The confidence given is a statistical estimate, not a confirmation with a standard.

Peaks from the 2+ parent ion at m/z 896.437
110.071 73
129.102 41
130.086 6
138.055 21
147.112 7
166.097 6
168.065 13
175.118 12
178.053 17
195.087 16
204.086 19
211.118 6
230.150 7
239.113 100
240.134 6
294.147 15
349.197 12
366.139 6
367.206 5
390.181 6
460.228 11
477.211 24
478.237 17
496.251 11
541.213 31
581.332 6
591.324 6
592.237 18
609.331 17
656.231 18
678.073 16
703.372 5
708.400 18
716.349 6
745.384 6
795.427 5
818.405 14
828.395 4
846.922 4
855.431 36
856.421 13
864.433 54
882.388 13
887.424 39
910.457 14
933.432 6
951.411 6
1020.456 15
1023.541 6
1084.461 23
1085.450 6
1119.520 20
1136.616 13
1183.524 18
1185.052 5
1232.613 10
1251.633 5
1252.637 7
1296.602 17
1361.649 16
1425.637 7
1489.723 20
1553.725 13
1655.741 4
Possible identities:
#1 HTKEIVSDLIDSC[Carbamidomethyl]M[Oxidation]K 0.99
Chemical formula: C74H126N20O27S2 | Calculated monoisotopic mass: 1790.8543 Da | Bond coverage: 12 of 14 | Species: Homo sapiens | Neutral mass: 1790.859 Da | Order not fixed by the main ion series: H1-T2, S12-C13
Ion assignments:
- 110.071: Imm-H
- 129.102: y1-H2O
- 130.086: y1-NH3
- 147.112: y1
- 211.118: a2
- 230.150: y2-CH4SO
- 239.113: b2
- 294.147: y2
- 349.197: b3-H2O
- 367.206: b3
- 390.181: y3-CH4SO
- 477.211: y4-CH4SO
- 478.237: b4-H2O
- 496.251: b4
- 541.213: y4
- 591.324: b5-H2O
- 592.237: y5-CH4SO
- 609.331: b5
- 656.231: y5
- 708.400: b6
- 795.427: b7
- 818.405: y7-CH4SO
- 864.433: precursor-CH4SO^2
- 882.388: y7
- 887.424: precursor-H2O^2
- 910.457: b8
- 933.432: y8-CH4SO
- 1020.456: y9-CH4SO
- 1023.541: b9
- 1084.461: y9
- 1119.520: y10-CH4SO
- 1136.616: b10
- 1183.524: y10
- 1232.613: y11-CH4SO
- 1251.633: b11
- 1252.637: b11 M+1
- 1296.602: y11
- 1361.649: y12-CH4SO
- 1425.637: y12
- 1553.725: y13

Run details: Source species: Homo sapiens. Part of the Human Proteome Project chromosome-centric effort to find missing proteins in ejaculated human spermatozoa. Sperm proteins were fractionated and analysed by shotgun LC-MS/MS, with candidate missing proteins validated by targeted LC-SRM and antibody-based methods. The sample: material: ejaculated spermatozoa. Protease: trypsin. For these spectra the fragmentation method was HCD.